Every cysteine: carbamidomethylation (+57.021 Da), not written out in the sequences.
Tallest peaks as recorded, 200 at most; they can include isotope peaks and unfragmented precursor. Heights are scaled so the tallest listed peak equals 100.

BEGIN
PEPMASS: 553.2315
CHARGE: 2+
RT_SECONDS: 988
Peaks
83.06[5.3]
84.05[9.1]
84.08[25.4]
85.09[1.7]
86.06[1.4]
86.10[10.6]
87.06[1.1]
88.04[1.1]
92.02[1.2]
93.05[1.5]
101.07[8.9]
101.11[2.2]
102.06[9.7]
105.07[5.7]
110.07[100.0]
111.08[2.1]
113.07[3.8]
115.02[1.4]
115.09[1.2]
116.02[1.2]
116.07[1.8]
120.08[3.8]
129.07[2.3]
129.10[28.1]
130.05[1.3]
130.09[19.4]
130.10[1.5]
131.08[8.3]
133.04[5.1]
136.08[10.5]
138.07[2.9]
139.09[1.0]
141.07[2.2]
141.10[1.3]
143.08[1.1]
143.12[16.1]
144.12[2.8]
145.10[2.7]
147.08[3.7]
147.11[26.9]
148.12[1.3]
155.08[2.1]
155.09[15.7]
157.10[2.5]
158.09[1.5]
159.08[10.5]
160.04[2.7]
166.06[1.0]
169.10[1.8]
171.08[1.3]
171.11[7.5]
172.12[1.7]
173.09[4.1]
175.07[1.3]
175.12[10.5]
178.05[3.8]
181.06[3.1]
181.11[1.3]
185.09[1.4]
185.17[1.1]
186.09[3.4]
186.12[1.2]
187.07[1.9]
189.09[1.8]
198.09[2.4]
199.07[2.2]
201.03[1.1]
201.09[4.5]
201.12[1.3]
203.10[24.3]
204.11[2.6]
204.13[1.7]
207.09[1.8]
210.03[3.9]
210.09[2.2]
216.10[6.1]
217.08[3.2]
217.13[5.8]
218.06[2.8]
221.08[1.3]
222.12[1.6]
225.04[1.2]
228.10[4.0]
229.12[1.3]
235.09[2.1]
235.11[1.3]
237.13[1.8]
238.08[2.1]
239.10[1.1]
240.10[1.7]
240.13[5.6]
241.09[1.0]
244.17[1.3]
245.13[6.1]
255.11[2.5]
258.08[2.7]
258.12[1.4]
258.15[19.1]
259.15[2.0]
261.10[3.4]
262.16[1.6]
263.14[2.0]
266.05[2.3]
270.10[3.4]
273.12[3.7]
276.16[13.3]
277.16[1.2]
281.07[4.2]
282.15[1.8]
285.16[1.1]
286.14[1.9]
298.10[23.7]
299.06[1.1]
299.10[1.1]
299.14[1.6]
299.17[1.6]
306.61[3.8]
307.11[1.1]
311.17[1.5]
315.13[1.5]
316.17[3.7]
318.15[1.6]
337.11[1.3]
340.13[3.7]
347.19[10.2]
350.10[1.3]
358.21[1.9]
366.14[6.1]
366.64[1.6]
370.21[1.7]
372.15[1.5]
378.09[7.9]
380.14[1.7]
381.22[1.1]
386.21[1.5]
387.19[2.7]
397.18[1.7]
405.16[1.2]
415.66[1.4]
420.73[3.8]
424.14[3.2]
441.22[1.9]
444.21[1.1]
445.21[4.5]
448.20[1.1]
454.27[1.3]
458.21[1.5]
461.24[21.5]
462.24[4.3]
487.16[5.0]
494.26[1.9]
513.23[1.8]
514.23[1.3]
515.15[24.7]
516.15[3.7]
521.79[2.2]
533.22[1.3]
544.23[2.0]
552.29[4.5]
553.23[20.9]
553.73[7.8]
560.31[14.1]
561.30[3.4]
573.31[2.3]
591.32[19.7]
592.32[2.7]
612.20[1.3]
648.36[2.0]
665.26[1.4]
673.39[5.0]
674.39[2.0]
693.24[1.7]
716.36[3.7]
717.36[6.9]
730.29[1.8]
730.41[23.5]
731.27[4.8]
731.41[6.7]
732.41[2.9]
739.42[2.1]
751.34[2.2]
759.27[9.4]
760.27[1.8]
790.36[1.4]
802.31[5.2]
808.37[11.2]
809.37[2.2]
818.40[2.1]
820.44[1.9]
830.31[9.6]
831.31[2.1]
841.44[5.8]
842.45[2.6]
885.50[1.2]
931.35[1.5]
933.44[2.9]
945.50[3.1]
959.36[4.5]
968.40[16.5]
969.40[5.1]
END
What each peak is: y1 +K = 147.11, y2 +E = 276.16, y3 +A = 347.19, y4 +F = 494.26, y5 +P = 591.32, y6 +C = 751.34, y7 +G = 808.37, y8 +C = 968.40, b2 +HC = 298.10, b4 +GC = 515.15, b4^2 = 258.08, b5 +P = 612.20, b5^2 = 306.61, b6 +F = 759.27, b6^2 = 380.14, b7 +A = 830.31, b8 +E = 959.36, y1-H2O = 129.10, y1-NH3 = 130.09, y2-H2O = 258.15, y5-H2O = 573.31, y7-H2O = 790.36, b3-H2O = 337.11, a2 = 270.10, a6 = 731.27, a7 = 802.31, precursor-H2O^2 = 544.23, precursor^2 = 553.23, internal AE-CO = 173.09, internal AE = 201.09, internal PF-CO = 217.13, internal CG = 218.06, internal PF = 245.13, internal PFA = 316.17, internal CGC = 378.09, internal CPF = 405.16, internal PFAE = 445.21, Imm-E-H2O = 84.05, Imm-K-NH3 = 84.08, Imm-K = 101.11, Imm-E = 102.06, Imm-H = 110.07, Imm-F = 120.08, Imm-C(cam) = 133.04, Imm-K-NH3+i = 85.09, Imm-H+i = 111.08, y1+i = 148.12, y2-H2O+i = 259.15, y2+i = 277.16, b2+i = 299.10, b5^2+i = 307.11, b4+i = 516.15, precursor^2+i = 553.73, y5+i = 592.32, b6+i = 760.27, y7+i = 809.37, b7+i = 831.31, y8+i = 969.40
Suggested sequence: HCGCPFAEK
Confidence: 99%
Modifications: only the fixed ones | Molecular formula: C46H68N14O14S2 | Calculated monoisotopic mass: 1104.4481 Da | Protein: Thioredoxin domain-containing protein (FUG_LOCUS541840, A0A2H3HAS4) | Species: Gibberella zeae

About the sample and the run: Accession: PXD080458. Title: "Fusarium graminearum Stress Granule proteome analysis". Sample: Fusarium graminearum. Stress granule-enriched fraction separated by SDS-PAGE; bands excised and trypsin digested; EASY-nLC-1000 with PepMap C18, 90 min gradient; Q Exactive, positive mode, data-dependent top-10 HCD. Recorded for this sample: extract: stress granule-enriched fraction. Cleavage enzyme: trypsin. The instrument was Q Exactive.